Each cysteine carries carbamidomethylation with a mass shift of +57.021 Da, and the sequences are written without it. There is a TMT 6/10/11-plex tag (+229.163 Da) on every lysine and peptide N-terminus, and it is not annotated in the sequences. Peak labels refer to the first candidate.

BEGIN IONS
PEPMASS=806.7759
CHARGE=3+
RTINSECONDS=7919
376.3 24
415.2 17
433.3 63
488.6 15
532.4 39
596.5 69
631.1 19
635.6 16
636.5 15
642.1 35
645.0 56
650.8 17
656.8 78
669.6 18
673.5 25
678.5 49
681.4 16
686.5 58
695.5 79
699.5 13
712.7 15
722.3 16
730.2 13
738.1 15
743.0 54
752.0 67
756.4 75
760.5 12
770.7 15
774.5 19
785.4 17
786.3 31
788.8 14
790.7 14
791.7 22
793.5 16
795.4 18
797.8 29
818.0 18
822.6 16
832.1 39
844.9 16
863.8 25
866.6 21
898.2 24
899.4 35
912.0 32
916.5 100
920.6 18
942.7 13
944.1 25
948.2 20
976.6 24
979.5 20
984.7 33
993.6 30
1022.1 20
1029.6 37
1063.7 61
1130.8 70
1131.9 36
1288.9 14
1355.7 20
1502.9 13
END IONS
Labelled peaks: 376.3 (y1 +K), 433.3 (y2 +G), 596.5 (y3 +Y), 756.4 (y4 +C), 916.5 (y5 +C), 1029.6 (y6 +L), 1130.8 (y7 +T), 1355.7 (y9 +PQ), 678.5 (y9++), 722.3 (y10++ +S), 795.4 (y11++ +F), 976.6 (b4), 1063.7 (b5 +S), 532.4 (b5++), 1288.9 (b7 +PQ), 645.0 (b7++), 695.5 (b8++ +T), 1502.9 (b9 +L), 752.0 (b9++), 832.1 (b10++ +C), 912.0 (b11++ +C), 993.6 (b12++ +Y), 1022.1 (b13++ +G), 669.6 (y9-H2O++), 686.5 (b8-H2O++), 743.0 (b9-H2O++), 984.7 (b12-H2O++), 1131.9 (y7 isotope)
Interpretation: KLEFSPQTLCCYGK
Est. probability: 99%
Molecular formula: C100[13C]12H179N22[15N]3O29S2
Theoretical neutral mass: 2417.3056 Da
Share of listed intensity explained: 62%
Cleavages seen: 10 of 13
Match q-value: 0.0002
Neutral mass: 2417.306 Da
Residues whose order the peaks leave open: K1-E3, P6-Q7

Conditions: The specimen is from Homo sapiens. Sample conditions: run type: fraction series; strain: Jurkat; material: cells; health: T-cell acute lymphoblastic leukemia cell line; time: 4 hours; tmt channels: vehicle (DMSO) x3, ALV1 1 µM, ALV2 1 µM; fraction: 15. Proteins were cut into peptides with trypsin. MS2 spectra: CID, acquired on Orbitrap Fusion Lumos. Fragment m/z values are accurate only to about 0.5.